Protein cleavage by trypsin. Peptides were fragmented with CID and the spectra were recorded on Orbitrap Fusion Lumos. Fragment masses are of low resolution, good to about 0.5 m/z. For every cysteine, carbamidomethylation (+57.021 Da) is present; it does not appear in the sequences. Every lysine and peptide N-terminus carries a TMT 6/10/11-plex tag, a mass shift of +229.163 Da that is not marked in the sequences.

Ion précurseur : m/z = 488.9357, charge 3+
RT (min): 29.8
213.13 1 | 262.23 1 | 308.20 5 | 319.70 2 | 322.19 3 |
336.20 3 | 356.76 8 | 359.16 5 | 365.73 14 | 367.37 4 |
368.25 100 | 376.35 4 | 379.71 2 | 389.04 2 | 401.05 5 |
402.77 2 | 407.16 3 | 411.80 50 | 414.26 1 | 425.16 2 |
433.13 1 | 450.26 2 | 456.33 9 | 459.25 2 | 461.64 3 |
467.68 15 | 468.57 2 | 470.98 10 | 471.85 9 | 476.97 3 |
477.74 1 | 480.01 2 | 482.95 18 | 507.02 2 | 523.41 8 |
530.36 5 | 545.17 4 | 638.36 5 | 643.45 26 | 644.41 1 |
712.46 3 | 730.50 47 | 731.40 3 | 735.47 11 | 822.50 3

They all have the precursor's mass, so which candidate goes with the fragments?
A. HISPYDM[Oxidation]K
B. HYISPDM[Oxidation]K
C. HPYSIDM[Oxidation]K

B, namely HYISPDM[Oxidation]K. Ion matches (b and y): 11 for A, 19 for B and 9 for C.

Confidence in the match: very strong
Fragment ions:
356.76 → b4-18(2+)
365.73 → b4(2+)
367.37 → b1
368.25 → y4(2+)
376.35 → y1
402.77 → y5-18(2+)
411.80 → y5(2+)
482.95 → prec-18(3+)
523.41 → y2
530.36 → b2
638.36 → y3
643.45 → b3
644.41 → b3+i
712.46 → b4-18
730.50 → b4
731.40 → b4+i
735.47 → y4
822.50 → y5